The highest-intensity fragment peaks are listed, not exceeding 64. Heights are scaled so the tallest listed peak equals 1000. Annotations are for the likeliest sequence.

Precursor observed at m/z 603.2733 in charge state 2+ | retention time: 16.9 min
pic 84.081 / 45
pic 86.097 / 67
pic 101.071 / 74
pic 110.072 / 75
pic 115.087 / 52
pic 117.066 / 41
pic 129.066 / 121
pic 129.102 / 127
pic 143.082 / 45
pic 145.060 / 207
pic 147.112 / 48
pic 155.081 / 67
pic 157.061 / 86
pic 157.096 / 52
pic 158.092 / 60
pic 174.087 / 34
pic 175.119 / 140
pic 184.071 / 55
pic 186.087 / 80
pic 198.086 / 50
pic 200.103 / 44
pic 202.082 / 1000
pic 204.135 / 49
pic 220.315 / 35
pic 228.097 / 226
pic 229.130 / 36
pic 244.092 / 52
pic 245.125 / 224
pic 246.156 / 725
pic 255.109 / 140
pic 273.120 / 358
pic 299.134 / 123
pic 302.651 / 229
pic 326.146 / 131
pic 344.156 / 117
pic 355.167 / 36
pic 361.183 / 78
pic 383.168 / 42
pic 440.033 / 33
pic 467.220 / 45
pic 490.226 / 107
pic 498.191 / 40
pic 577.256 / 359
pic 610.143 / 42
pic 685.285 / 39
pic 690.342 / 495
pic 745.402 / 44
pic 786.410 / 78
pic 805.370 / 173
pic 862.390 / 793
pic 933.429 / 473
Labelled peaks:
  175.119 y1
  246.156 y2
  361.183 y3
  490.226 y4
  577.256 y5
  690.342 y6
  805.370 y7
  862.390 y8
  933.429 y9
  467.220 y9^2
  145.060 b2
  202.082 b3
  273.120 b4
  344.156 b5
  158.092 y1-17
  229.130 y2-17
  184.071 b3-18
  255.109 b4-18
  326.146 b5-18
  383.168 b6-18
  498.191 b7-18
  117.066 a2
  174.087 a3
  245.125 a4
  101.071 int. GA-28
  115.087 int. AA-28
  129.066 int. GA
  143.082 int. AA
  186.087 int. GGA
  200.103 int. GAA
  244.092 int. AGD
  86.097 imm. L/I
Proposed peptide: SGGAAGDLSEDAR
Posterior probability: 0.99
Formula: C46H76N16O22; Explained intensity: 81%; Bond coverage: 11 of 12; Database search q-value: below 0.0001; Organism: Echinococcus multilocularis

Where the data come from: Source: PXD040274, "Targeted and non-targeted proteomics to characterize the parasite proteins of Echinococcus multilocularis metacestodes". Organism(s): Echinococcus multilocularis. Recorded for this sample: material: metacestode vesicle tissue; method: nanoLC C18, Q Exactive, data-dependent label-free. Proteins were digested with trypsin. MS2 fragmentation method: HCD.